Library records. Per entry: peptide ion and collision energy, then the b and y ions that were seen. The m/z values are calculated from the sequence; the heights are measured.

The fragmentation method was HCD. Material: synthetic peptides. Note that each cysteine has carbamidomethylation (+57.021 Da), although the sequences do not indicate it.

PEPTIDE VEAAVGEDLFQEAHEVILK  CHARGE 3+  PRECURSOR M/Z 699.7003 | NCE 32
```
  147.11 [20] (y1)
  229.12 [100] (b2)
  260.20 [31] (y2)
  300.16 [56] (b3)
  371.19 [34] (b4)
  373.28 [16] (y3)
  470.26 [3] (b5)
  472.35 [7] (y4)
  601.39 [9] (y5)
  607.33 [10] (y10^2)
  656.33 [3] (b7)
  663.87 [6] (y11^2)
  721.39 [10] (y12^2)
  738.45 [15] (y6)
  748.85 [1] (b14^2)
  771.35 [2] (b8)
  785.91 [5] (y13^2)
  809.49 [17] (y7)
  814.42 [63] (y14^2)
  863.95 [30] (y15^2)
  884.44 [2] (b9)
  899.47 [14] (y16^2)
  934.99 [25] (y17^2)
  938.53 [20] (y8)
  999.51 [4] (y18^2)
  1031.50 [1] (b10)
  1066.59 [23] (y9)
  1213.66 [27] (y10)
  1326.74 [6] (y11)
  1441.77 [6] (y12)
  1496.70 [3] (b14)
  1570.81 [2] (y13)
  1627.83 [6] (y14)
```

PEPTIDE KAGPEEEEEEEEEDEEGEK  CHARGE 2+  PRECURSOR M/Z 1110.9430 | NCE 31
```
  147.11 [47] (y1)
  200.14 [9] (b2)
  257.16 [14] (b3)
  276.16 [19] (y2)
  333.18 [100] (y3)
  462.22 [63] (y4)
  483.26 [14] (b5)
  591.26 [71] (y5)
  612.30 [22] (b6)
  706.29 [46] (y6)
  741.34 [20] (b7)
  815.82 [11] (b14^2)
  835.33 [36] (y7)
  870.38 [21] (b8)
  964.37 [44] (y8)
  982.87 [23] (y16^2)
  999.43 [19] (b9)
  1011.38 [23] (y17^2)
  1037.89 [6] (b18^2)
  1046.90 [12] (y18^2)
  1093.42 [49] (y9)
  1128.47 [25] (b10)
  1222.46 [32] (y10)
  1257.51 [24] (b11)
  1351.50 [38] (y11)
  1386.55 [17] (b12)
  1480.54 [36] (y12)
  1515.60 [17] (b13)
  1609.59 [24] (y13)
  1630.62 [24] (b14)
  1738.63 [17] (y14)
  1759.67 [14] (b15)
  1888.71 [11] (b16)
  1964.73 [5] (y16)
```

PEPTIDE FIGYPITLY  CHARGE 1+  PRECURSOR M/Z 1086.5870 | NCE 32
```
  182.08 [7] (y1)
  261.16 [59] (b2)
  295.17 [8] (y2)
  318.18 [88] (b3)
  396.21 [21] (y3)
  481.24 [16] (b4)
  578.30 [16] (b5)
  606.35 [100] (y5)
  691.38 [7] (b6)
  769.41 [9] (y6)
  792.43 [9] (b7)
```

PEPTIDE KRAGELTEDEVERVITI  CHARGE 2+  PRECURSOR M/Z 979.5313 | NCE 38
```
  233.15 [19] (y2)
  285.20 [31] (b2)
  500.76 [22] (b9^2)
  542.30 [34] (b5)
  565.28 [18] (b10^2)
  601.40 [34] (y5)
  614.81 [15] (b11^2)
  655.39 [15] (b6)
  679.33 [17] (b12^2)
  757.38 [60] (b13^2)
  806.92 [18] (b14^2)
  829.51 [18] (y7)
  863.46 [12] (b15^2)
  885.48 [30] (b8)
  913.98 [28] (b16^2)
  915.48 [19] (y16^2)
  958.56 [71] (y8)
  1000.51 [100] (b9)
  1073.58 [17] (y9)
  1129.55 [32] (b10)
  1228.62 [15] (b11)
  1303.67 [21] (y11)
  1357.66 [25] (b12)
  1416.76 [30] (y12)
  1673.86 [25] (y15)
```

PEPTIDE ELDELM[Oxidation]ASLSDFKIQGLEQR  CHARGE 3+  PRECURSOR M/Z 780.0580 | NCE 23
```
  243.13 [18] (b2)
  303.18 [3] (y2)
  358.16 [10] (b3)
  365.70 [3] (y6^2)
  422.24 [3] (y7^2)
  432.22 [3] (y3)
  486.29 [6] (y8^2)
  487.20 [10] (b4)
  559.82 [14] (y9^2)
  600.29 [7] (b5)
  602.33 [15] (y5)
  617.33 [10] (y10^2)
  660.85 [34] (y11^2)
  717.39 [24] (y12^2)
  730.38 [8] (y6)
  747.32 [6] (b6)
  748.35 [3] (b13^2)
  760.91 [61] (y13^2)
  796.43 [89] (y14^2)
  818.36 [4] (b7)
  843.47 [8] (y7)
  869.94 [100] (y15^2)
  926.49 [52] (y16^2)
  991.01 [20] (y17^2)
  1048.52 [61] (y18^2)
```

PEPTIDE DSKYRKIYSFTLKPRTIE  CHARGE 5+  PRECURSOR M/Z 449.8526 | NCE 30
```
  148.06 [60] (y1)
  203.07 [4] (b2)
  261.14 [4] (y2)
  308.18 [15] (y5^2)
  319.86 [2] (y8^3)
  372.22 [16] (y6^2)
  381.20 [3] (b9^3)
  389.71 [4] (b6^2)
  428.77 [9] (y7^2)
  430.23 [3] (b10^3)
  446.26 [57] (b7^2)
  463.91 [3] (b11^3)
  479.29 [49] (y8^2)
  518.29 [49] (y4)
  527.79 [6] (b8^2)
  552.82 [25] (y9^2)
  571.30 [15] (b9^2)
  596.34 [15] (y10^2)
  615.35 [100] (y5)
  644.84 [10] (b10^2)
  677.87 [6] (y11^2)
  695.36 [23] (b11^2)
  743.44 [16] (y6)
  856.53 [3] (y7)
```

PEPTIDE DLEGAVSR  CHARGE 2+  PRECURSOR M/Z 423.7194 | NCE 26
```
  175.12 [3] (y1)
  229.12 [32] (b2)
  262.15 [15] (y2)
  358.16 [3] (b3)
  361.22 [11] (y3)
  432.26 [8] (y4)
  489.28 [76] (y5)
  618.32 [100] (y6)
```

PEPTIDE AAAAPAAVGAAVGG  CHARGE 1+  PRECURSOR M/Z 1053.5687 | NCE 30
```
  143.08 [5] (b2)
  214.12 [27] (b3)
  232.13 [3] (y3)
  285.16 [39] (b4)
  382.21 [49] (b5)
  453.25 [70] (b6)
  524.28 [80] (b7)
  530.29 [11] (y7)
  601.33 [5] (y8)
  623.35 [83] (b8)
  680.37 [97] (b9)
  751.41 [100] (b10)
  769.42 [38] (y10)
  822.45 [71] (b11)
  921.52 [19] (b12)
```

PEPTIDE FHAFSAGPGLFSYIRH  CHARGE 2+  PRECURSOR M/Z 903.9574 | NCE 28
```
  156.08 [35] (y1)
  285.13 [100] (b2)
  312.18 [8] (y2)
  356.17 [71] (b3)
  425.26 [6] (y3)
  503.24 [17] (b4)
  588.33 [5] (y4)
  590.27 [11] (b5)
  661.31 [18] (b6)
  675.36 [8] (y5)
  718.33 [15] (b7)
  761.89 [20] (y14^2)
  822.43 [11] (y6)
  826.42 [17] (b15^2)
  830.42 [24] (y15^2)
  985.49 [9] (b10)
  1089.58 [33] (y9)
  1132.56 [5] (b11)
  1146.61 [44] (y10)
  1217.64 [24] (y11)
  1304.67 [35] (y12)
  1451.74 [35] (y13)
  1522.78 [39] (y14)
```

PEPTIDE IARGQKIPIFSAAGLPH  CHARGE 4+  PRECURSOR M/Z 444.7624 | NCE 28
```
  156.08 [24] (y1)
  247.64 [11] (y5^2)
  253.13 [100] (y2)
  283.16 [2] (y6^2)
  288.85 [2] (b8^3)
  326.67 [2] (y7^2)
  327.71 [2] (b6^2)
  341.23 [1] (b3)
  366.21 [3] (y3)
  384.25 [8] (b7^2)
  404.58 [3] (b11^3)
  423.24 [44] (y4)
  432.77 [12] (b8^2)
  489.32 [27] (b9^2)
  494.27 [40] (y5)
  526.31 [5] (b5)
  562.85 [10] (b10^2)
  565.31 [10] (y6)
  606.37 [9] (b11^2)
  641.89 [10] (b12^2)
  652.34 [8] (y7)
  654.40 [4] (b6)
  767.49 [7] (b7)
```

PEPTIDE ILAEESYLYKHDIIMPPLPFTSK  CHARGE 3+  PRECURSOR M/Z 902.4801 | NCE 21
```
  147.11 [2] (y1)
  227.18 [12] (b2)
  234.14 [2] (y2)
  298.21 [3] (b3)
  427.26 [4] (b4)
  443.76 [19] (y8^2)
  509.28 [3] (y9^2)
  556.30 [2] (b5)
  579.31 [5] (y5)
  674.35 [4] (b11^2)
  731.86 [24] (b12^2)
  748.40 [4] (y13^2)
  788.41 [39] (b13^2)
  812.45 [3] (y14^2)
  844.95 [49] (b14^2)
  886.50 [94] (y8)
  893.98 [19] (y15^2)
  910.47 [100] (b15^2)
  919.48 [3] (b8)
  950.52 [3] (y16^2)
  958.99 [5] (b16^2)
  1017.54 [22] (y9)
  1064.06 [5] (b18^2)
  1075.57 [7] (y18^2)
  1130.63 [19] (y10)
  1140.09 [2] (y19^2)
  1204.61 [4] (y20^2)
  1240.13 [20] (y21^2)
  1243.71 [3] (y11)
  1358.74 [2] (y12)
  1819.93 [2] (b15)
```

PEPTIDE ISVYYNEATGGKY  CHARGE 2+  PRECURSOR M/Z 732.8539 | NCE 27
```
  182.08 [5] (y1)
  201.12 [41] (b2)
  300.19 [15] (b3)
  310.18 [6] (y2)
  367.20 [5] (y3)
  424.22 [18] (y4)
  463.26 [6] (b4)
  501.73 [2] (y9^2)
  525.27 [26] (y5)
  583.26 [10] (y10^2)
  596.30 [19] (y6)
  632.80 [6] (y11^2)
  725.35 [12] (y7)
  839.39 [47] (y8)
  1002.45 [89] (y9)
  1165.52 [100] (y10)
  1264.58 [31] (y11)
  1351.62 [29] (y12)
```

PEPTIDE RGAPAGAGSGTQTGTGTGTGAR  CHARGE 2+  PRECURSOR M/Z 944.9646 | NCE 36
```
  175.12 [100] (y1)
  285.17 [40] (b3)
  303.18 [24] (y3)
  404.23 [15] (y4)
  453.26 [16] (b5)
  461.25 [16] (y5)
  581.32 [27] (b7)
  619.32 [25] (y7)
  638.34 [13] (b8)
  725.37 [22] (b9)
  777.38 [35] (y9)
  782.39 [11] (b10)
  793.88 [18] (b19^2)
  802.88 [29] (y19^2)
  838.40 [16] (y20^2)
  878.43 [29] (y10)
  883.44 [22] (b11)
  1006.49 [16] (y11)
  1011.50 [42] (b12)
  1112.54 [27] (b13)
  1164.56 [31] (y13)
  1169.57 [20] (b14)
  1270.61 [27] (b15)
  1308.61 [33] (y15)
  1327.63 [11] (b16)
  1379.65 [11] (y16)
  1436.67 [29] (y17)
  1485.70 [13] (b18)
  1507.71 [22] (y18)
  1604.76 [51] (y19)
  1675.80 [18] (y20)
  1714.81 [11] (b21)
  1732.82 [45] (y21)
```